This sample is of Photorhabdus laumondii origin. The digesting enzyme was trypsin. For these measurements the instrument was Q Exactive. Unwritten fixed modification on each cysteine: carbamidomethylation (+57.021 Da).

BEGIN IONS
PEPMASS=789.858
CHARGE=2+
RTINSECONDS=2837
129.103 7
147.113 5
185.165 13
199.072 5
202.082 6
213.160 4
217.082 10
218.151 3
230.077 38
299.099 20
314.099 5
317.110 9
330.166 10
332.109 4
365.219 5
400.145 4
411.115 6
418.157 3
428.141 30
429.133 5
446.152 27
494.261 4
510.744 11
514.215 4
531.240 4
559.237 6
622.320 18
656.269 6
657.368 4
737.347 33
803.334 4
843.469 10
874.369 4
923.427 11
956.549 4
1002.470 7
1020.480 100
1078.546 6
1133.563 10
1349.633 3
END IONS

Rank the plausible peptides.
1) NDSELPWN[Deamidated]GAEFAK (confidence 0.99)

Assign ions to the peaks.
1020.480 -> y9; 230.077 -> b2; 737.347 -> y7; 428.141 -> b4-H2O; 446.152 -> b4; 299.099 -> b3-H2O; 622.320 -> y6; 923.427 -> y8; 510.744 -> y9++; 1133.563 -> y10; 330.166 -> internal-SEL; 217.082 -> internal-SE; 317.110 -> b3; 129.103 -> y1-H2O; 1002.470 -> y9-H2O; 202.082 -> a2; 559.237 -> b5; 656.269 -> internal-PWN[Deamidated]GAE; 365.219 -> y3; 147.113 -> y1; 314.099 -> internal-DSE-H2O; 199.072 -> internal-SE-H2O; 494.261 -> y4; 332.109 -> internal-DSE; 531.240 -> a5; 418.157 -> a4; 1349.633 -> y12; 218.151 -> y2

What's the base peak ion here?
The ion y9 gives the peak at m/z 1020.480; it corresponds to the last 9 residues (PWNGAEFAK), charge 1+.